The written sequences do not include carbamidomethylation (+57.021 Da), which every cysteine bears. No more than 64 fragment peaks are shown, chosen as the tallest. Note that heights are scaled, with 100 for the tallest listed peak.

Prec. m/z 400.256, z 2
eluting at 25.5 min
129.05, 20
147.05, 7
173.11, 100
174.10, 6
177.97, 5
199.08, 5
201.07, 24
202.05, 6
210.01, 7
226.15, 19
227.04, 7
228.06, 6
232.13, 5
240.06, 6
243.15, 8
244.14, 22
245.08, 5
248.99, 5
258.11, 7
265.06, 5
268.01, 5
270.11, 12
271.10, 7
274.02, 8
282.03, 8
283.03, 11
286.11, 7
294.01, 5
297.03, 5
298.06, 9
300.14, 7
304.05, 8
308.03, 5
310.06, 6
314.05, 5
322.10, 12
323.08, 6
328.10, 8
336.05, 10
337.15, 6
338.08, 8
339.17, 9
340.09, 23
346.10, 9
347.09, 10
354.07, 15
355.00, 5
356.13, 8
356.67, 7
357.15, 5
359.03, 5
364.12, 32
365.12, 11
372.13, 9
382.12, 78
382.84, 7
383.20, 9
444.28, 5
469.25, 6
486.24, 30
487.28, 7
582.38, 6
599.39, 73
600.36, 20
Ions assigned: y1 +K at 147.05 | y2 +P at 244.14 | y3 +K at 372.13 | y4 +N at 486.24 | y5 +L at 599.39 | b2 +SL at 201.07 | y1-18 at 129.05 | y2-18 at 226.15 | y4-17 at 469.25 | a2 at 173.11 | a3 at 286.11 | y4 13C at 487.28 | y5 13C at 600.36
ID: SLLNKPK
Match confidence: 0.99
PTMs: none
Chemical formula: C36H66N10O10
Theoretical neutral mass: 798.4963 Da
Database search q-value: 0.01
Protein: Small nuclear ribonucleoprotein Sm D2 (SNRPD2, P62316)
Residues: 2-8
Stretches of unproven order: S1-L2

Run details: The specimen is from Homo sapiens. enzyme=trypsin. Setup: Orbitrap Fusion Lumos, HCD. Low-resolution MS/MS; allow 0.5 m/z on fragment masses.